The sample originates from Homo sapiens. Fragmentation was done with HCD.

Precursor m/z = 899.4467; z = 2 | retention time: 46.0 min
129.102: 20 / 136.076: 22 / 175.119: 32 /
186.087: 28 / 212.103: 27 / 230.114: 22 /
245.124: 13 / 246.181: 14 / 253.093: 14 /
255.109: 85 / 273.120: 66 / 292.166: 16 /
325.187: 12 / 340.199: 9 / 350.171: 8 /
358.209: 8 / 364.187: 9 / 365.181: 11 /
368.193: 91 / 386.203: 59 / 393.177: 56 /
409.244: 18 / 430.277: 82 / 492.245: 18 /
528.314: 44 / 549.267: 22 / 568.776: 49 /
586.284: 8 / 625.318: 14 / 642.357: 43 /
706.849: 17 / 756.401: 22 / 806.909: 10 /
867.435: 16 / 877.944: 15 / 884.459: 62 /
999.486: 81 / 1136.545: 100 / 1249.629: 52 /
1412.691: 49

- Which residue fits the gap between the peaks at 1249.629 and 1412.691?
  Subtraction gives 163.062, which matches the residue mass of tyrosine (Y) (163.063).

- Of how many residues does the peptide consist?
  A total of 16 residues.

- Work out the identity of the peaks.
  1136.545 y_10, 368.193 b_4-18, 255.109 b_3-18, 430.277 y_4, 999.486 y_9, 273.120 b_3, 884.459 y_8, 386.203 b_4, 1249.629 y_11, 1412.691 y_12, 568.776 y_10^2, 642.357 y_6, 175.119 y_1, 186.087 b_2, 212.103 NP internal, 756.401 y_7, 549.267 b_5, 136.076 Imm-Y, 706.849 y_12^2, 867.435 y_8-17, 625.318 y_11^2, 253.093 HD internal, 245.124 a_3, 806.909 y_14^2, 364.187 SIY internal, 358.209 a_4

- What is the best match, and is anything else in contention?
  [Carbamyl]-AASIYLHDQNPDAALR
Est. probability: 0.99

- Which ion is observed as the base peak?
  That's y_10 at m/z 1136.545, in other words the last 10 residues (HDQNPDAALR), charge 1+.

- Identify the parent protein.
  Coatomer subunit epsilon (COPE, O14579), residues 123 to 138.

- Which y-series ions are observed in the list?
  y1, y4, y6, y7, y8, y9, y10, y11, y12 and y14.

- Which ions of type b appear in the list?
  b2, b3, b4 and b5.